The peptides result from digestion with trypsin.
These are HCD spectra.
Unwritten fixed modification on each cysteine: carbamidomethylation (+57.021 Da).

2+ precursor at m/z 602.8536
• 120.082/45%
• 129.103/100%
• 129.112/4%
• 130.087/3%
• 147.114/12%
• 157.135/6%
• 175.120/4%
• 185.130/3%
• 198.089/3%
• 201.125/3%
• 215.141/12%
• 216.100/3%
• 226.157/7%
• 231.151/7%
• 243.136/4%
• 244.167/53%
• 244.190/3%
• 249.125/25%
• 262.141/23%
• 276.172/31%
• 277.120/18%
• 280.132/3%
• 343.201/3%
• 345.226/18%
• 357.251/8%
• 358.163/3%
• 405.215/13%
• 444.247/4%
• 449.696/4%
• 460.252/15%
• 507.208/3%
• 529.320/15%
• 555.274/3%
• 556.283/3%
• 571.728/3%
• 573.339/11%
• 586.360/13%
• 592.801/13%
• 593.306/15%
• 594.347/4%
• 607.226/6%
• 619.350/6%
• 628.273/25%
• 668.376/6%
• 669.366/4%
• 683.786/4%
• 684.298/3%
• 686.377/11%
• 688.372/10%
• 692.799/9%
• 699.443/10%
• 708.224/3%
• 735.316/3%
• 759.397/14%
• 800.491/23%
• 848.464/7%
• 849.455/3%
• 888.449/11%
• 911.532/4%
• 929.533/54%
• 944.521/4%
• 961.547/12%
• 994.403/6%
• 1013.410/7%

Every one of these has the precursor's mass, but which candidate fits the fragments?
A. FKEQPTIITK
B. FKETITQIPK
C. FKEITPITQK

B.

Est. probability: 99%
Assigned peaks: 147.114 [y1] | 244.167 [y2] | 357.251 [y3] | 586.360 [y5] | 699.443 [y6] | 800.491 [y7] | 929.533 [y8] | 529.320 [y9 2+] | 276.172 [b2] | 405.215 [b3] | 619.350 [b5] | 848.464 [b7] | 961.547 [b8] | 129.103 [y1-H2O] | 130.087 [y1-NH3] | 226.157 [y2-H2O] | 911.532 [y8-H2O] | 944.521 [b8-NH3] | 594.347 [precursor-NH3 2+] | 215.141 [internal-TI] | 343.201 [internal-ITQ] | 444.247 [internal-TITQ] | 120.082 [imm. F]